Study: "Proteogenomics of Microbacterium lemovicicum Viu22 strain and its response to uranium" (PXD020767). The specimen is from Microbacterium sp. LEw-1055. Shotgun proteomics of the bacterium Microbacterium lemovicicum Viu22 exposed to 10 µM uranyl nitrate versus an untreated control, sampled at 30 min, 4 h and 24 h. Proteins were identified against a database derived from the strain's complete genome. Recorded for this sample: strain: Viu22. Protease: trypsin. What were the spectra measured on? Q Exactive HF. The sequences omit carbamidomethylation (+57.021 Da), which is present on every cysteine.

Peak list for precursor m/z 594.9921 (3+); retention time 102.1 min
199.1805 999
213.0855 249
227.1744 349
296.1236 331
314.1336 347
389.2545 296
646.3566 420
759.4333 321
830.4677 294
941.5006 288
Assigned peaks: 389.2545 -> y3 +LTR, 646.3566 -> y5 +QE, 759.4333 -> y6 +L, 830.4677 -> y7 +A, 227.1744 -> b2 +LL, 941.5006 -> y8-NH3, 199.1805 -> a2, 213.0855 -> internal DP, 296.1236 -> internal PDT-H2O, 314.1336 -> internal PDT
Leading candidate: LLADPDTVQALQELTR
Assignment confidence: highly likely
Calculated monoisotopic mass: 1781.9523 Da
Mass error: +1.2 ppm
Matched intensity: 100%
Bonds covered: 5 of 15
Stretches of unproven order: A3-Q9, Q12-E13, L14-R16